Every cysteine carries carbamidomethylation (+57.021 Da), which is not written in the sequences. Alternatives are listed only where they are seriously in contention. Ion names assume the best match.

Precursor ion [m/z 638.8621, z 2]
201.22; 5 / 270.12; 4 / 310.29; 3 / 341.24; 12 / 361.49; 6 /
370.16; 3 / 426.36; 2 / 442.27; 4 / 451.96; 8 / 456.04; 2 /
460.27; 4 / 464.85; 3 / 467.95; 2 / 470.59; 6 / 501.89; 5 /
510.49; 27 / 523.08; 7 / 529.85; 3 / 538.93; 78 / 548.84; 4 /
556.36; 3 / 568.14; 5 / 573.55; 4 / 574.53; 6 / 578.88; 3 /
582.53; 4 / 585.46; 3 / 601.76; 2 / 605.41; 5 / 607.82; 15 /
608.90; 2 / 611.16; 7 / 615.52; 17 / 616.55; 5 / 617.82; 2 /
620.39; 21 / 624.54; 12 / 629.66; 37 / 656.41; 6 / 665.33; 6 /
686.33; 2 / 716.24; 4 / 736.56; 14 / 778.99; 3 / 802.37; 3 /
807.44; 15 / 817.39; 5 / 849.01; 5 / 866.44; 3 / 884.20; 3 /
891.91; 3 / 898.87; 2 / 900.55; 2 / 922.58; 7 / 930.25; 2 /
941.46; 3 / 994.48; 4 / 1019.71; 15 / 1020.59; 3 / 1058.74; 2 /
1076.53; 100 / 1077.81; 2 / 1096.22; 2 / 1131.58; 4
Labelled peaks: y3 (361.49); y4 (460.27); y5 (573.55); y6 (736.56); y7 (807.44); y8 (922.58); y9 (1019.71); y9++ (510.49); y10 (1076.53); y10++ (538.93); b2 (201.22); b8 (817.39); y10-H2O (1058.74); b7-H2O (686.33); prec-H2O++ (629.66); y9 isotope (1020.59)
Assignment: TVGPDAYIVTIK
Assignment confidence: 99%
Elemental formula: C59H97N13O18 | Mass error: +1.7 ppm | Explained intensity: 57% | Bond coverage: 8 of 11 | Taxon: Serendipita vermifera | Residues the ladder does not order: T1-V2, T10-K12

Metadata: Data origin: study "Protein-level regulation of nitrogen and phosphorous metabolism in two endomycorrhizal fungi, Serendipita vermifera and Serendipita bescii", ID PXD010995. The material is from Serendipita vermifera MAFF 305830. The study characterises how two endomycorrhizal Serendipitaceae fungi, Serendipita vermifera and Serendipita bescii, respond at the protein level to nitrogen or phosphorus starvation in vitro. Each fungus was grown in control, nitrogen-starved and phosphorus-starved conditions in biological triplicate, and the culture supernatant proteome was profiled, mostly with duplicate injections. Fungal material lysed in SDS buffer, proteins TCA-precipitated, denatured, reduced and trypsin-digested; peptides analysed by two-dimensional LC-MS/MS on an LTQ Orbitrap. Recorded for this sample: method: 2D LC-MS/MS, LTQ Orbitrap. Digest: trypsin. Low-resolution MS/MS; allow 0.5 m/z on fragment masses.